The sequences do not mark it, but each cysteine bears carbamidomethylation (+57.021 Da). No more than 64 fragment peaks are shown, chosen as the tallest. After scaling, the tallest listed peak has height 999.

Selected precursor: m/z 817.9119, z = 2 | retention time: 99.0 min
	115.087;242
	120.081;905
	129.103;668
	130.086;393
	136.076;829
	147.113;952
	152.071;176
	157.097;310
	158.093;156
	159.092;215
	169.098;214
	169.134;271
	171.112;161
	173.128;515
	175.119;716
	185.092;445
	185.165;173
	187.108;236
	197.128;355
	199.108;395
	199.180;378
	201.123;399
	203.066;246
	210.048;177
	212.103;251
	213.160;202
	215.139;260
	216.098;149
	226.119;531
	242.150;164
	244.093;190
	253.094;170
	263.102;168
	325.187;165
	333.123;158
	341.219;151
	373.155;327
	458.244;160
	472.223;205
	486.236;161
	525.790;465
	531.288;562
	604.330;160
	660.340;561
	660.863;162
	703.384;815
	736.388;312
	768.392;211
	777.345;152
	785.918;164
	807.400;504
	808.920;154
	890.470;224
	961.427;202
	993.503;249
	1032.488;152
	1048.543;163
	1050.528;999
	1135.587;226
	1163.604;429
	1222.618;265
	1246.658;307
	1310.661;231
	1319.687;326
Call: VPQM[Oxidation]IGSVFEPTSAR
Confidence: 90%
Could also be: nothing close
Modifications: oxidation on M4; Protein: Matrix non-peptidase homolog 1 (mnp-1, P46557); Protein positions: 291-305; Organism: Caenorhabditis elegans; Precursor neutral mass: 1633.809 Da
Fragment assignments: {"Imm-F": 120.08, "y1-NH3": 158.09, "a2": 169.13, "y1": 175.12, "b2": 197.13, "b3": 325.19, "internal-PQM[Oxidation]": 373.16, "b4": 472.22, "internal-PQM[Oxidation]I": 486.24, "y5": 531.29, "y6": 660.34, "parent-CH4SO++": 785.92, "y7": 807.40, "parent-H2O++": 808.92, "y9": 993.50, "y10": 1050.53, "y11": 1163.60}

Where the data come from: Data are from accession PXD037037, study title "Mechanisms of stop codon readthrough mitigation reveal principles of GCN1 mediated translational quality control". Species in the dataset: Caenorhabditis elegans and Homo sapiens. Proteins were subjected to digestion with trypsin. Acquired on Q Exactive HF with HCD.